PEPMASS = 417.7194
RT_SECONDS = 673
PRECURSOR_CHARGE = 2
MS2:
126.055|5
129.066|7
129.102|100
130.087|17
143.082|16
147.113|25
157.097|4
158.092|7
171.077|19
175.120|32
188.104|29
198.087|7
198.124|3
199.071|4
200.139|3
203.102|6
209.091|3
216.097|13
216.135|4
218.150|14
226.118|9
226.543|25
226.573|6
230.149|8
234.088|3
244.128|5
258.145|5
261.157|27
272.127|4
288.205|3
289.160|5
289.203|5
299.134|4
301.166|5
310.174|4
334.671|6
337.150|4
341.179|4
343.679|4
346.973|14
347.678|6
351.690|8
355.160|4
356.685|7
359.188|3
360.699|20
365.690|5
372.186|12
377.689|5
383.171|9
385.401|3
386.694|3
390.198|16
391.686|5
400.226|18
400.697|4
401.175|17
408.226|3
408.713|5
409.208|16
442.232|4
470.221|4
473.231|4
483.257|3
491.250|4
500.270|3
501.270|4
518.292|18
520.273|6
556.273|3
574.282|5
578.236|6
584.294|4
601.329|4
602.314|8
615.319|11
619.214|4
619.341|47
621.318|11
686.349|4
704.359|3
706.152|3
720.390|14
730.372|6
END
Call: NTTKENK (prob. 99%)
PTMs: none
Theoretical neutral mass: 833.4243 Da
Matched intensity: 51%
Cleavages seen: 6 of 6
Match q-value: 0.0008
Order not fixed by the main ion series: none
Labelled peaks: {"129.10": "y1-18", "130.09": "y1-17", "147.11": "y1", "188.10": "a2", "198.09": "b2-18", "199.07": "b2-17", "216.10": "b2", "244.13": "y2-17", "261.16": "y2", "299.13": "b3-18", "301.17": "y5-18^2", "310.17": "y5^2", "351.69": "y6-18^2", "360.70": "y6^2", "372.19": "y3-18", "390.20": "y3", "408.71": "precursor-18^2", "409.21": "precursor-17^2", "501.27": "y4-17", "518.29": "y4", "556.27": "b5-18", "574.28": "b5", "601.33": "y5-18", "602.31": "y5-17", "619.34": "y5", "720.39": "y6"}

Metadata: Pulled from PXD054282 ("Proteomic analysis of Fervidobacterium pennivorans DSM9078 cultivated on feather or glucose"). The sample material stems from Fervidobacterium pennivorans DSM 9078. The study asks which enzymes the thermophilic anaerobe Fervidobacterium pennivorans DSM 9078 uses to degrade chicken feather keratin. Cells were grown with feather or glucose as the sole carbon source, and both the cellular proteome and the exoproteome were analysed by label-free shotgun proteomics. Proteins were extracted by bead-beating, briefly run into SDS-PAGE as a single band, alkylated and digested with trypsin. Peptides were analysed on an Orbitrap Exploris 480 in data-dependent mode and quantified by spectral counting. Experimental condition: strain: DSM 9078; genome: CP003260. The digesting enzyme was trypsin. These spectra were measured on Orbitrap Exploris 480.